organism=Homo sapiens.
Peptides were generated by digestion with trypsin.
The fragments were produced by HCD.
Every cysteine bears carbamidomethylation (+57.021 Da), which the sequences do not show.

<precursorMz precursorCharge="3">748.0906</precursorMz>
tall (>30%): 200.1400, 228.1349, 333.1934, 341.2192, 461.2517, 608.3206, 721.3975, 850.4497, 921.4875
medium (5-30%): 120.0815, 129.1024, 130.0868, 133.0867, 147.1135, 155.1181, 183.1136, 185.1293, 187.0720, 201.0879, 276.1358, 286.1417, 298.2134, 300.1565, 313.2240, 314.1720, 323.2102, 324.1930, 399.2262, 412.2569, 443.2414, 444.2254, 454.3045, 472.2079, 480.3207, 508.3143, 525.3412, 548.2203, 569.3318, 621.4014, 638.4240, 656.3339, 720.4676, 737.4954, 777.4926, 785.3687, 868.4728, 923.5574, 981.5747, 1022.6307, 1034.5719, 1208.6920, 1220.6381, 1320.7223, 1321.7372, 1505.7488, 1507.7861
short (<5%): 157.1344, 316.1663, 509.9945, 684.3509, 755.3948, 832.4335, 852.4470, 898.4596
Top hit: NLLLALVGEVGELAELFQWK
How sure: almost certain, 99%
Mods: none
Molecular formula: C106H168N24O29
Theoretical neutral mass: 2241.2409 Da
Mass error: +4.0 ppm
Explained intensity: 84%
Ion assignments: 147.1135: y1+, 333.1934: y2+, 461.2517: y3+, 608.3206: y4+, 850.4497: y6+, 921.4875: y7+, 1034.5719: y8+, 1220.6381: y10+, 228.1349: b2+, 341.2192: b3+, 454.3045: b4+, 525.3412: b5+, 638.4240: b6+, 737.4954: b7+, 923.5574: b9+, 1022.6307: b10+, 1208.6920: b12+, 129.1024: y1-H2O+, 130.0868: y1-NH3+, 316.1663: y2-NH3+, 443.2414: y3-H2O+, 444.2254: y3-NH3+, 832.4335: y6-H2O+, 323.2102: b3-H2O+, 324.1930: b3-NH3+, 508.3143: b5-NH3+, 621.4014: b6-NH3+, 720.4676: b7-NH3+, 777.4926: b8-NH3+, 200.1400: a2+, 313.2240: a3+, 157.1344: internal-LA-CO, 185.1293: internal-LA, 187.0720: internal-GE, 201.0879: internal-AE, 276.1358: internal-FQ, 286.1417: internal-VGE, 298.2134: internal-LLA, 300.1565: internal-GEL, 314.1720: internal-ELA, 399.2262: internal-LVGE, 120.0815: F immonium